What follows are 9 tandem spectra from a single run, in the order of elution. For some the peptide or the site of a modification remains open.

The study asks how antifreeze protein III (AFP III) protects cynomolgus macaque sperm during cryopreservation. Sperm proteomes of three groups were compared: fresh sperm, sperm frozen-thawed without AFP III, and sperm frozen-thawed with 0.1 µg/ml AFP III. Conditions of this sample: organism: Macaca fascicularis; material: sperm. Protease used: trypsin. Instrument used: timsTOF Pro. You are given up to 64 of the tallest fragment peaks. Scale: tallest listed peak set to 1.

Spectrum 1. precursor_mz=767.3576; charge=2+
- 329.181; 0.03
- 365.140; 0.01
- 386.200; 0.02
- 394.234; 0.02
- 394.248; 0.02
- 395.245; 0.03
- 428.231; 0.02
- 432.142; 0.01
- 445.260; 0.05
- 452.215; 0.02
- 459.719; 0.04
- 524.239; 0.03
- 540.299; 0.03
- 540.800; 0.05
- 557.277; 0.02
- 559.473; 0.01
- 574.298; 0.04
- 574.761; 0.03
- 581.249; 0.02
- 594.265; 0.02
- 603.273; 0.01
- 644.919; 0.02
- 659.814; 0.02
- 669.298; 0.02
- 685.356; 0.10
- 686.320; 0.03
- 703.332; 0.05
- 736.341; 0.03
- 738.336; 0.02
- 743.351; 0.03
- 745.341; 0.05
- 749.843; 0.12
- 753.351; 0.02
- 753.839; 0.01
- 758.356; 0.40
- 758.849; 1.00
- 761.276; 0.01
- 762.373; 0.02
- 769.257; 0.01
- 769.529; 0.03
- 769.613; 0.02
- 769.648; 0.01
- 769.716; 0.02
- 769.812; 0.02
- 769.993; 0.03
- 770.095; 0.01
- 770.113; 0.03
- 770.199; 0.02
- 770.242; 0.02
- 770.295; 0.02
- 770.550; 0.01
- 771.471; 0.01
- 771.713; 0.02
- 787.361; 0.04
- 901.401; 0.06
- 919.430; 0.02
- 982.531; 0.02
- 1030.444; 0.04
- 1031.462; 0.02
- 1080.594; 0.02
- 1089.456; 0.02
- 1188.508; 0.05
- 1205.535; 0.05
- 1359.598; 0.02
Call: QSIGTENTEENRR
Confidence: confident, 99%
Other contenders: none in contention
PTMs: none; Termini: one end was not made by the enzyme; Order not fixed by the main ion series: N7-E9, N11-R12
Identified fragments: {"445.26": "y3", "574.30": "y4", "459.72": "y7^2", "524.24": "y8^2", "574.76": "y9^2", "1205.54": "y10", "603.27": "y10^2", "659.81": "y11^2", "703.33": "y12^2", "329.18": "b3", "386.20": "b4", "1089.46": "b10", "1359.60": "b12", "428.23": "y3-NH3", "557.28": "y4-NH3", "686.32": "y5-NH3", "787.36": "y6-NH3", "901.40": "y7-NH3", "1030.44": "y8-NH3", "1188.51": "y10-NH3", "594.27": "y10-H2O^2", "758.36": "precursor-H2O^2", "758.85": "precursor-NH3^2"}

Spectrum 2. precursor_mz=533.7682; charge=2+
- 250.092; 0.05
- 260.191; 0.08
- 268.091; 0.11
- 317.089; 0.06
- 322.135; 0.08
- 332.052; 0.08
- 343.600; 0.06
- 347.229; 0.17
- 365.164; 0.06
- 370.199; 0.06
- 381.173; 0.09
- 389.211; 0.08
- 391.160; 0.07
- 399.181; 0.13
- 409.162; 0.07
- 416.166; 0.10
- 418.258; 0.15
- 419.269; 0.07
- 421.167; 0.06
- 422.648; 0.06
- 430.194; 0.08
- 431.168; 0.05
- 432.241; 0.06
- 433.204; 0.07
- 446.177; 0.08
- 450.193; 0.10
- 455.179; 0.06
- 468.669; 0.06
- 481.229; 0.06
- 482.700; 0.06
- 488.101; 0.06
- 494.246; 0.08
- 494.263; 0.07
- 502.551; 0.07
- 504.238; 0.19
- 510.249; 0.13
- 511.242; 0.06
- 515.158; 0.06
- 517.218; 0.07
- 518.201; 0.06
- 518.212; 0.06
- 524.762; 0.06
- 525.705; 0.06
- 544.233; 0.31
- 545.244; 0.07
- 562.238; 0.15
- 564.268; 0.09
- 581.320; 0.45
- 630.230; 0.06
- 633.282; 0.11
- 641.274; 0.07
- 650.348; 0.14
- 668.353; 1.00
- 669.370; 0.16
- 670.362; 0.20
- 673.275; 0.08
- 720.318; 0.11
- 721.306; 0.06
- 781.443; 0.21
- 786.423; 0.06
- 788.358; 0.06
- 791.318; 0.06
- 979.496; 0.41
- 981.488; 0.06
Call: SQ(-17.03)SLSYASLK
Confidence: leaning, 70%
Other contenders: none in contention
Identified fragments: {"260.19": "y2", "347.23": "y3", "418.26": "y4", "581.32": "y5", "668.35": "y6", "781.44": "y7", "979.50": "y9", "399.18": "b4", "720.32": "b7", "650.35": "y6-H2O", "268.09": "b3-H2O", "381.17": "b4-H2O", "524.76": "precursor-H2O^2", "322.14": "SYA internal"}

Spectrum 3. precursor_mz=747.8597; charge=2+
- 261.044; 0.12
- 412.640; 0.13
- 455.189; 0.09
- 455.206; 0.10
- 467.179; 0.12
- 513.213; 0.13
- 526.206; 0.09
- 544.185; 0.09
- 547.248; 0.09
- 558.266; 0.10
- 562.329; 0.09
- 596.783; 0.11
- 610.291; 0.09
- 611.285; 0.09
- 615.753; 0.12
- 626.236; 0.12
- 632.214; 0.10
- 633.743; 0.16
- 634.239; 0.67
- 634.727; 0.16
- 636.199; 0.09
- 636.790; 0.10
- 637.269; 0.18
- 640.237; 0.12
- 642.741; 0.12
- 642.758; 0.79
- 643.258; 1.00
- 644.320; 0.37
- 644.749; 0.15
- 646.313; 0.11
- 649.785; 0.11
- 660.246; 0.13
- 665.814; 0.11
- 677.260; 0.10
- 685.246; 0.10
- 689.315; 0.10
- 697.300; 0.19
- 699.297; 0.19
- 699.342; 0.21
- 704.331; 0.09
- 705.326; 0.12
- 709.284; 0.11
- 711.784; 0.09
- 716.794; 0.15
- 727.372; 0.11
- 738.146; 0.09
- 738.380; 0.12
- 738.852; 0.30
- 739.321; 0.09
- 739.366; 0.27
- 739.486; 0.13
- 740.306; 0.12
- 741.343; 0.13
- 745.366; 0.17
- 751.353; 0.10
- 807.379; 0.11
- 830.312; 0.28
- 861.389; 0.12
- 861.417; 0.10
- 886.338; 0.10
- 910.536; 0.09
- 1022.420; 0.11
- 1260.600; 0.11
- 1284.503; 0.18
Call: PHC(+57.02)LEITPPSSEK
Confidence: leaning, 75%
Other contenders: none in contention
Identified fragments: {"644.32": "y6", "745.37": "y7", "1260.60": "y11", "699.34": "y12^2", "637.27": "b5", "610.29": "b11^2", "665.81": "b12-H2O^2", "738.85": "precursor-H2O^2"}

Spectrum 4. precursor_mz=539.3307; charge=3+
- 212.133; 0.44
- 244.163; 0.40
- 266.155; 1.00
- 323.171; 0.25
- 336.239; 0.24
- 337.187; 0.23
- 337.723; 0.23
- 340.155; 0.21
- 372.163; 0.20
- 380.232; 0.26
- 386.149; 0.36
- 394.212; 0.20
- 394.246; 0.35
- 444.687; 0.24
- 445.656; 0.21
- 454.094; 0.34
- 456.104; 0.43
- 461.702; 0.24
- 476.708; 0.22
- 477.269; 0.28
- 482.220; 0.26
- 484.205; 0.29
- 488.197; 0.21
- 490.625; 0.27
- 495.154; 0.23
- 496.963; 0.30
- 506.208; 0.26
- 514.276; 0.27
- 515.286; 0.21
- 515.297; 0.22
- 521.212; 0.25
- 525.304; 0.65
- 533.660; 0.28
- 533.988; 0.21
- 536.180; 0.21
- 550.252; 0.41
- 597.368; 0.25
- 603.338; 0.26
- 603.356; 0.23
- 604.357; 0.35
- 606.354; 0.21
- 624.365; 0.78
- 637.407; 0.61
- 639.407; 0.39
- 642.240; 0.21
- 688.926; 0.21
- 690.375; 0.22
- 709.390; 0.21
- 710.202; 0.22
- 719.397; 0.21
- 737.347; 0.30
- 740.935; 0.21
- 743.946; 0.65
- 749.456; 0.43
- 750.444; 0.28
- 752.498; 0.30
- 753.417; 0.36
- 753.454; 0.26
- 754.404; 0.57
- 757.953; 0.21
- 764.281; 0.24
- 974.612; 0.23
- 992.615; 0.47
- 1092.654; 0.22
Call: KQ(-17.03)TALVELLKHKPK
Confidence: tentative, 40%
Other contenders: none in contention
Identified fragments: {"244.16": "y2", "637.41": "y5", "992.62": "y8", "688.93": "y12^2", "624.37": "b6", "974.61": "y8-H2O", "323.17": "b3-H2O", "606.35": "b6-H2O"}

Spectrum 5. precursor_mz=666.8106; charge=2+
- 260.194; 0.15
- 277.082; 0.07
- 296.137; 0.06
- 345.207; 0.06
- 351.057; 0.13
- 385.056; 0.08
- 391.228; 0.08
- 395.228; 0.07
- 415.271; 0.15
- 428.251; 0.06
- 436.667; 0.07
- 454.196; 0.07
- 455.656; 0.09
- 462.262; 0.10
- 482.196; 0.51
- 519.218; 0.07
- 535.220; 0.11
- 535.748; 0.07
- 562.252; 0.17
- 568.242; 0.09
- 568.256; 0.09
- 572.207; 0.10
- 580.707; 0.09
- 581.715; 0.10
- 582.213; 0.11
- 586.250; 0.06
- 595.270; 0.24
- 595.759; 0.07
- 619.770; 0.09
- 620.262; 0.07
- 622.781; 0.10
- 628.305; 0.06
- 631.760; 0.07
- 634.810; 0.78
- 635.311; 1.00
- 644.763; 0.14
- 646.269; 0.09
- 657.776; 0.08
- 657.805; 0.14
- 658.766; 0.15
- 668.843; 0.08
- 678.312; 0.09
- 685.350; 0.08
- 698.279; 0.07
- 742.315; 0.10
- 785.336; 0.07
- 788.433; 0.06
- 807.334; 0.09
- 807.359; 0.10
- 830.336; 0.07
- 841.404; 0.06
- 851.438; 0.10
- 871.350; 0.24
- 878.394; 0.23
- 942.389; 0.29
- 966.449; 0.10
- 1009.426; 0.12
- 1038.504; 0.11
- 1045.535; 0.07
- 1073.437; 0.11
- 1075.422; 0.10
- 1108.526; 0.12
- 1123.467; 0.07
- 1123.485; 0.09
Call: not identified

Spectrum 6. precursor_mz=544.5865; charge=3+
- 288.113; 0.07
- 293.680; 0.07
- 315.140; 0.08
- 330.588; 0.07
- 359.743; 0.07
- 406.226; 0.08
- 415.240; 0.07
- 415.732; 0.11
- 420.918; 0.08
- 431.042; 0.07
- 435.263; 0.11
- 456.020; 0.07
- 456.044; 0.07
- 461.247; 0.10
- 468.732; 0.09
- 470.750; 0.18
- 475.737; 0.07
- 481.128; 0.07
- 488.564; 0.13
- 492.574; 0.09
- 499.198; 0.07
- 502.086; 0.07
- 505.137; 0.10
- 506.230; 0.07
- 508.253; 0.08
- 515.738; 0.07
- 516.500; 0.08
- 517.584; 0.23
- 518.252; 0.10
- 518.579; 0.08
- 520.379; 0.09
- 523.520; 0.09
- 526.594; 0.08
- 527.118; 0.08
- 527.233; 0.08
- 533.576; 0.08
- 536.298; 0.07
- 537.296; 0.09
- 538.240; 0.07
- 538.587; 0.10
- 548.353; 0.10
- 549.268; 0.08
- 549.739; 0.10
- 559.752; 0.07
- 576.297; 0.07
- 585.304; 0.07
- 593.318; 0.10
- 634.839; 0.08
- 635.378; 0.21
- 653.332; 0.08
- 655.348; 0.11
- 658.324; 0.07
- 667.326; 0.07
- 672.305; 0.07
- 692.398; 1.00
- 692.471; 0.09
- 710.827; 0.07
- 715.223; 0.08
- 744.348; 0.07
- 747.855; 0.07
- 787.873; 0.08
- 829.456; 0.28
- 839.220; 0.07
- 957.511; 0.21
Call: GE(-18.01)MM(+15.99)DLQHGSLFLR
Confidence: tentative, 45%
Other contenders: GE(-18.01)M(+15.99)MDLQHGSLFLR (doubtful, 35%); GEM(+15.99)MD(-18.01)LQHGSLFLR (doubtful, 5%)
Same sequence; the site is what is uncertain.
Identified fragments (top candidate): {"435.26": "y3", "548.35": "y4", "635.38": "y5", "692.40": "y6", "829.46": "y7", "415.24": "y7^2", "957.51": "y8", "593.32": "y10^2", "787.87": "y13^2", "499.20": "b9^2", "406.23": "y7-H2O^2", "470.75": "y8-NH3^2", "658.32": "y11-NH3^2", "538.59": "precursor-H2O^3", "505.14": "E(-18.01)MM(+15.99)D internal"}

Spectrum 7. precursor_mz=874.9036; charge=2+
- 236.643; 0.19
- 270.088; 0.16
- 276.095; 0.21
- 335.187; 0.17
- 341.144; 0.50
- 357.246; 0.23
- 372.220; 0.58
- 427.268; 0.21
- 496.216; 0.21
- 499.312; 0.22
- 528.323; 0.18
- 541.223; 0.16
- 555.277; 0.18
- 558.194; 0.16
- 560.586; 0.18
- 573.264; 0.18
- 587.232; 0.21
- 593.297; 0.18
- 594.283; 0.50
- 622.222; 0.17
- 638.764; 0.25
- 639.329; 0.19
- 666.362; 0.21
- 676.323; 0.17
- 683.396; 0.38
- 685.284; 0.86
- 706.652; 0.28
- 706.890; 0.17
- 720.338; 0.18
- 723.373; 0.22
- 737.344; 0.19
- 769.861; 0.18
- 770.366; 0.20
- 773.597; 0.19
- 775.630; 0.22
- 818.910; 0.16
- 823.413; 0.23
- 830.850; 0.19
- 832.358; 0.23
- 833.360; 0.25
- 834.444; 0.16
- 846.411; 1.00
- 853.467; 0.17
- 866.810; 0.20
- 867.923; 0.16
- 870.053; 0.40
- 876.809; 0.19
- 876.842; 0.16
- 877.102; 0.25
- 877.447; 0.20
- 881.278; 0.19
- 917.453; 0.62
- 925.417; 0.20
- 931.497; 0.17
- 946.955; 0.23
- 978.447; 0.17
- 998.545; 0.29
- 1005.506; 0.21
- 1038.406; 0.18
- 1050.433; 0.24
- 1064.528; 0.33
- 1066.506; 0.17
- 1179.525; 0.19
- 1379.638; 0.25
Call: (+26.02)-LGDNC(+57.02)VFAPADVTSEK
Confidence: doubtful, 35%
Other contenders: none in contention
Identified fragments: {"846.41": "y8", "917.45": "y9", "1064.53": "y10", "685.28": "b6", "832.36": "b7"}

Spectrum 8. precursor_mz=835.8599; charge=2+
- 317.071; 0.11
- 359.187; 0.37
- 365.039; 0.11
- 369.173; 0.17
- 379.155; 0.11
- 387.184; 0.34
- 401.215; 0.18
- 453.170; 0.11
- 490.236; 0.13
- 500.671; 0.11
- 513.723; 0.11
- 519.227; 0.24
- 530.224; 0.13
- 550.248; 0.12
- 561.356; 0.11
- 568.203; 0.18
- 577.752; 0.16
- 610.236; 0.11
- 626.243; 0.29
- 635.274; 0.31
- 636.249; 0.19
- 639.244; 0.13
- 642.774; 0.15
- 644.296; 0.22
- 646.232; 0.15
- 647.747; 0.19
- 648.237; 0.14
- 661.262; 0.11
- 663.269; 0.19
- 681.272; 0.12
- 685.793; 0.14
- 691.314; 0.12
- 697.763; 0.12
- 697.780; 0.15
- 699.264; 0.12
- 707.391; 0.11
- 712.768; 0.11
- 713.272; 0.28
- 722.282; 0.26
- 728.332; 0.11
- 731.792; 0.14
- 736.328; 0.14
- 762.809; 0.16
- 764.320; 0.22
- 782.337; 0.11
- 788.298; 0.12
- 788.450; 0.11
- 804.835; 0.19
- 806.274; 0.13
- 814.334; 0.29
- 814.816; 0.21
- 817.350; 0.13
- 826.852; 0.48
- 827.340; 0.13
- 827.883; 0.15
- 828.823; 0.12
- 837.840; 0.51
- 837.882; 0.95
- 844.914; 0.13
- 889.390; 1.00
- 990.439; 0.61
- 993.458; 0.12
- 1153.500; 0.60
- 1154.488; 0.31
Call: GTDIMYTGT(-18.01)LDC(+57.02)WR
Confidence: doubtful, 35%
Other contenders: none in contention
Identified fragments: {"636.25": "y4", "889.39": "y7", "990.44": "y8", "1153.50": "y9", "642.77": "y10^2", "387.18": "b4", "782.34": "b7", "369.17": "b4-H2O", "663.27": "b6-H2O", "764.32": "b7-H2O", "359.19": "a4", "826.85": "precursor-H2O^2"}

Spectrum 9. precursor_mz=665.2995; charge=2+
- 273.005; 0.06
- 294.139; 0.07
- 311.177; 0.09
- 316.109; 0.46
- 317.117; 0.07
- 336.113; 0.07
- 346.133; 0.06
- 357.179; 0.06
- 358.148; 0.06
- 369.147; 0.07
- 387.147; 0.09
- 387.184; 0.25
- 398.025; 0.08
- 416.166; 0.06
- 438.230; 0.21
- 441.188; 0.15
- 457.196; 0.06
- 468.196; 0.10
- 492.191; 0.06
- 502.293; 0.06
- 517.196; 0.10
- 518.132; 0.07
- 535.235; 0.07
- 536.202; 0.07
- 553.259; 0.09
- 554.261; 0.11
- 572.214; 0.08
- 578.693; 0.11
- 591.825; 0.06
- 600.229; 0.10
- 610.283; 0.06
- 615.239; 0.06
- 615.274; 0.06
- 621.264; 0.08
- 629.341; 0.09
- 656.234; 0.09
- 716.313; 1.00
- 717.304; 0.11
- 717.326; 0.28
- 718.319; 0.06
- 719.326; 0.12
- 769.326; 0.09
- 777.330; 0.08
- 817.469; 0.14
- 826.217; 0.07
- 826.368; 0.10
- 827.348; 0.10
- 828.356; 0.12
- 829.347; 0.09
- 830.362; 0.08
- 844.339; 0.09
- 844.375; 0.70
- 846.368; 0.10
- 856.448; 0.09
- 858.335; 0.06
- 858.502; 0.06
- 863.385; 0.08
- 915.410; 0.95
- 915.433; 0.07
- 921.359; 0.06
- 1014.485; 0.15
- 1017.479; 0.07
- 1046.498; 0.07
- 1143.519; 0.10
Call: GEEVAQYDGAYK
Confidence: confident, 99%
Other contenders: none in contention
PTMs: none; Termini: one end was not made by the enzyme; Order not fixed by the main ion series: G1-E2, G9-K12
Identified fragments: {"438.23": "y4", "553.26": "y5", "716.31": "y6", "844.38": "y7", "915.41": "y8", "1014.49": "y9", "1143.52": "y10", "316.11": "b3", "777.33": "b7", "535.24": "y5-H2O", "826.37": "y7-H2O", "827.35": "y7-NH3", "468.20": "b5-H2O", "336.11": "YDG internal"}